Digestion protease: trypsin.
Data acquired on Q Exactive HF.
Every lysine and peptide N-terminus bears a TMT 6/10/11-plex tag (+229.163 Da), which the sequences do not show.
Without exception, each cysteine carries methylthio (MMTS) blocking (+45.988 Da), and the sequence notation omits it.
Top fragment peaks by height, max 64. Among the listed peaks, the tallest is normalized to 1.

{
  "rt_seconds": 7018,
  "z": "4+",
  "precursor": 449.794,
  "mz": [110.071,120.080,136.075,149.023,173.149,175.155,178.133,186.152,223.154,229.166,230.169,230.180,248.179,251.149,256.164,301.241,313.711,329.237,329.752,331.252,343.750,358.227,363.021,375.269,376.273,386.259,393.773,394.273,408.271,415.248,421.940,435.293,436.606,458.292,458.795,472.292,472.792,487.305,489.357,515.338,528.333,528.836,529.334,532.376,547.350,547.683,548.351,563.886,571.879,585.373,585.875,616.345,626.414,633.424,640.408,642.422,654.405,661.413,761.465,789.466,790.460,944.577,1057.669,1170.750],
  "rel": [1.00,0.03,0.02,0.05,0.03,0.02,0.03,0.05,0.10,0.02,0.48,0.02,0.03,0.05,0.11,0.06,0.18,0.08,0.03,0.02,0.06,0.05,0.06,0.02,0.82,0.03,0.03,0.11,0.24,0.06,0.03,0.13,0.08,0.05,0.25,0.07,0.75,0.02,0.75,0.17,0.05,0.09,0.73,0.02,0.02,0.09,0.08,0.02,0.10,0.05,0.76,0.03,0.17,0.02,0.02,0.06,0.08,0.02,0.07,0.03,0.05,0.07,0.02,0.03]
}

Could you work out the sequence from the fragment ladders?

Precursor m/z = 449.794, charge = 4+, neutral mass = 1795.147 Da.

We read the y series from the C-terminus, starting from water plus a proton (19.018):
y1 376.273: +357.255 = K(+229.16)
y2 489.357: +113.084 = L/I
y3 626.414: +137.057 = H
Interval from the last y ion to the full peptide (MH+): 1169.74 = a gap that this step does not resolve

Here is the b series, read from the N-terminus and starting from a proton (1.007):
b1 329.237: +328.230 = V with the terminal +229.16
b ion 944.577: +615.340 = a gap that this step does not resolve
b ion 1057.669: +113.092 = L/I
b ion 1170.750: +113.081 = L/I
Delta (MH+ - H2O - last b): 607.39 = a gap that this step does not resolve

That gives V[gap 615.340]LLHLK; these steps do not settle the rest. L = Leu or Ile.

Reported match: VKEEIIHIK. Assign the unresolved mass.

The gap of 615.340 is K[+229.1629]EE, calculated 615.343.
Total: 1795.154 Da calculated, 1795.147 Da from the precursor.

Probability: 99%
Marked peaks: 376.273 y(1), 489.357 y(2), 626.414 y(3), 313.711 y(3)^2, 329.237 b(1), 343.750 b(2)^2, 408.271 b(3)^2, 944.577 b(4), 472.792 b(4)^2, 1057.669 b(5), 529.334 b(5)^2, 1170.750 b(6), 585.875 b(6)^2, 654.405 b(7)^2, 436.606 b(7)^3, 301.241 a(1), 223.154 internal IH-28, 251.149 internal IH, 487.305 internal KE, 616.345 internal KEE, 110.071 imm H, 230.169 whole tag